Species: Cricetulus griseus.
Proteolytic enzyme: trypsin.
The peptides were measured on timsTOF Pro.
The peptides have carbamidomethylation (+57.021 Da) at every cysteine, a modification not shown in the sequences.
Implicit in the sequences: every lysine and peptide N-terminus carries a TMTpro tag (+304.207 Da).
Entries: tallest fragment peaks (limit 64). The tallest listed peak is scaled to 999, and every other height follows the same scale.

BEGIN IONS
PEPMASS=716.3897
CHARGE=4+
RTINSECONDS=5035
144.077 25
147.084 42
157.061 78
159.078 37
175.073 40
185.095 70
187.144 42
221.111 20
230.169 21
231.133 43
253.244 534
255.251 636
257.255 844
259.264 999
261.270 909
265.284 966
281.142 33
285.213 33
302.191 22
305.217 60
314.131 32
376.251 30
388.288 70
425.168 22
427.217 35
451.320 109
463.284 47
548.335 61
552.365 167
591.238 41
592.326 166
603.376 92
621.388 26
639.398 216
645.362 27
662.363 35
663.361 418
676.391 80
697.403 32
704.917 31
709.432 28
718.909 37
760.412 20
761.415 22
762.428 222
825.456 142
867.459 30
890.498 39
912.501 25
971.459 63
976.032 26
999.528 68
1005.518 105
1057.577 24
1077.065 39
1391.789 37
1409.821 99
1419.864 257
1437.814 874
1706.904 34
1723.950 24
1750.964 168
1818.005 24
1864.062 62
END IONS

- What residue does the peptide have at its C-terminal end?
  Lysine, K.

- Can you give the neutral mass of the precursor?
  2861.530 Da, where the mass equals 4 times (m/z − 1.00728).

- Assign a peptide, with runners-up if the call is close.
  ASEAVQDKPDTLSSDASTK
Match probability: 99%

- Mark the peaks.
  451.320 [y1] | 552.365 [y2] | 639.398 [y3] | 825.456 [y5] | 912.501 [y6] | 999.528 [y7] | 376.251 [b1] | 463.284 [b2] | 592.326 [b3] | 663.361 [b4] | 762.428 [b5] | 890.498 [b6] | 1005.518 [b7] | 1437.814 [b8] | 1750.964 [b11] | 1864.062 [b12] | 976.032 [b13++] | 1077.065 [b15++] | 621.388 [y3-H2O] | 645.362 [b4-H2O] | 867.459 [b11-NH3++] | 1409.821 [a8] | 427.217 [internal PDTL] | 676.391 [internal QDK] | 760.412 [internal DKPD] | 305.217 [intact tag]

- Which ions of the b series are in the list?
  b1, b2, b3, b4, b5, b6, b7, b8, b11, b12, b13 and b15.

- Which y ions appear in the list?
  y1, y2, y3, y5, y6 and y7.